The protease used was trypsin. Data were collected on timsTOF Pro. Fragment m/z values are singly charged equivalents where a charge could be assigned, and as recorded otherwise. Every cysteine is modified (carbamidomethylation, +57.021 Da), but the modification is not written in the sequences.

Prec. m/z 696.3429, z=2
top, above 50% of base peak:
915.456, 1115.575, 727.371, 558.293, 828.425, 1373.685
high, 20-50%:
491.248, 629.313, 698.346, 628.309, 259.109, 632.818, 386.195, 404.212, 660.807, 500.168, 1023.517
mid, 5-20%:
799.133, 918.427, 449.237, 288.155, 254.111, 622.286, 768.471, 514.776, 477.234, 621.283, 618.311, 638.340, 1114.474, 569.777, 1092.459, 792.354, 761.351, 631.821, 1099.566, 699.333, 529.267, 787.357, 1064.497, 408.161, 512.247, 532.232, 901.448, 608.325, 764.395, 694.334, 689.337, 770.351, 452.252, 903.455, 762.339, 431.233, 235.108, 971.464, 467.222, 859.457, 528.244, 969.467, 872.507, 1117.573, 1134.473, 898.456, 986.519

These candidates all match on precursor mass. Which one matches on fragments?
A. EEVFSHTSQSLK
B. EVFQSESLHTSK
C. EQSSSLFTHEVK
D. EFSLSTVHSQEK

D. Looking at matched b and y ions, we get 1 for A, 1 for B, 1 for C and 13 for D.

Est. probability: 0.99
Fragment matches: FS internal at 235.11 | b2-H2O at 259.11 | SLS internal at 288.16 | y3 at 404.21 | b4 at 477.23 | y4 at 491.25 | y9++ at 514.78 | y10++ at 558.29 | y5 at 628.31 | y11++ at 631.82 | y6 at 727.37 | b7 at 764.40 | y7 at 828.43 | b8 at 901.45 | y8 at 915.46 | y10 at 1115.58